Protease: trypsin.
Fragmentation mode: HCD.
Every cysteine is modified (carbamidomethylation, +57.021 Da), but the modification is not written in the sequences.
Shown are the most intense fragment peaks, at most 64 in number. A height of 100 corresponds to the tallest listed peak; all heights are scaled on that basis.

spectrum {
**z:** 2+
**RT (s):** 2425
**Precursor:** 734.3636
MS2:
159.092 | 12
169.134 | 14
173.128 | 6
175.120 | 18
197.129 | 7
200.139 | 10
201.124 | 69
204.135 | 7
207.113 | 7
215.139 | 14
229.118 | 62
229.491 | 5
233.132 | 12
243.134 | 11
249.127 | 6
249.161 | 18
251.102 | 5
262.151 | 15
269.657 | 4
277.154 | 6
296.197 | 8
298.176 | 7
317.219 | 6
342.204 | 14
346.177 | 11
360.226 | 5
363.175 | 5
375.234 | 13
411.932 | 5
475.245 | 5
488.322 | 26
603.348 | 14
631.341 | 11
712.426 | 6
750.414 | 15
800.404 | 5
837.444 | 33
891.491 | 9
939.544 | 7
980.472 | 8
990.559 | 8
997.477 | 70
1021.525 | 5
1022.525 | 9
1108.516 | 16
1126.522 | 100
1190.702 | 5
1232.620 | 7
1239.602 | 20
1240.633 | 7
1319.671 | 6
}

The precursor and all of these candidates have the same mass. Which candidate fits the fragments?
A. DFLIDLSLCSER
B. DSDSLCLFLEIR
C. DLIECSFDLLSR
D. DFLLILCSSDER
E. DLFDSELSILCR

C.

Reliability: 0.99
Explained peaks: 175.120 y1, 262.151 y2, 375.234 y3, 488.322 y4, 603.348 y5, 750.414 y6, 837.444 y7, 997.477 y8, 1126.522 y9, 1239.602 y10, 229.118 b2, 342.204 b3, 1108.516 y9-H2O, 201.124 a2, 215.139 IE-CO internal, 243.134 IE internal